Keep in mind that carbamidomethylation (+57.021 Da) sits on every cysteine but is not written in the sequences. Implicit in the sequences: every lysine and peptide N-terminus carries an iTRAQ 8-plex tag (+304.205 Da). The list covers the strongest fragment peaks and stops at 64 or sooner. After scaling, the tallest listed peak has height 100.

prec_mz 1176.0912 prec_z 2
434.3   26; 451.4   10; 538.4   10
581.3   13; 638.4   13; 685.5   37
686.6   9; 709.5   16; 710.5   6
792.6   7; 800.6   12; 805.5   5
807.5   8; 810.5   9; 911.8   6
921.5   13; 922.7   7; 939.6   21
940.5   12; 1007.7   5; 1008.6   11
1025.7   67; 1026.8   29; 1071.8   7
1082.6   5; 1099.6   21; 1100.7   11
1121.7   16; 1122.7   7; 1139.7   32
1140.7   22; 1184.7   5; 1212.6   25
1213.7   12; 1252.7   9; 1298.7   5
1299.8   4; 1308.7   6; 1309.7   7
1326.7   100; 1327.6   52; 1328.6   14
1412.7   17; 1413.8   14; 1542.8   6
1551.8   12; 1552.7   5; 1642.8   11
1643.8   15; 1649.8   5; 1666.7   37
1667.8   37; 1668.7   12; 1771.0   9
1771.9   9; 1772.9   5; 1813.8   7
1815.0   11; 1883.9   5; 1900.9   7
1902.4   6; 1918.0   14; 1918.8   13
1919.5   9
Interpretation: EFGATECINPQDFSK
Match confidence: very strong
Precursor mass error: -2.0 ppm; Backbone bonds with an ion: 13 of 14
Fragment assignments: 1326.7 = b9, 1025.7 = y6, 1327.6 = b9 iso1, 1666.7 = b12, 1667.8 = b12 iso1, 685.5 = y3, 1139.7 = y7, 1026.8 = y6 iso1, 434.3 = b1, 1212.6 = b8, 1140.7 = y7 iso1, 939.6 = b6, 1099.6 = b7, 1412.7 = y9, 709.5 = b4, 1121.7 = y7-H2O, 1413.8 = y9 iso1, 1918.0 = y14, 581.3 = b2, 921.5 = b6-H2O, 1918.8 = y14 iso1, 638.4 = b3, 1213.7 = b8 iso1, 940.5 = b6 iso1, 800.6 = y4, 1551.8 = b11, 1100.7 = b7 iso1, 1642.8 = y11, 1008.6 = y6-NH3, 538.4 = y2, 451.4 = y1, 1771.9 = y13 iso1, 1252.7 = y8, 686.6 = y3 iso1, 810.5 = b5, 1771.0 = y13, 1309.7 = b9-NH3, 922.7 = b6-H2O iso1, 1813.8 = b13, 792.6 = b5-H2O, 1900.9 = b14, 710.5 = b4 iso1, 1308.7 = b9-H2O, 1007.7 = y6-H2O, 1298.7 = a9, 1649.8 = b12-NH3, 1184.7 = a8, 1883.9 = b14-NH3, 1552.7 = b11 iso1

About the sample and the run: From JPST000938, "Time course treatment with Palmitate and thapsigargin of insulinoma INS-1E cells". The sample is from Rattus rattus. Sample conditions: material: INS-1E insulinoma cells; strain: INS-1E. Proteins were subjected to digestion with trypsin. Measured on LTQ Orbitrap Velos (CID). Fragment m/z values are accurate only to about 0.5.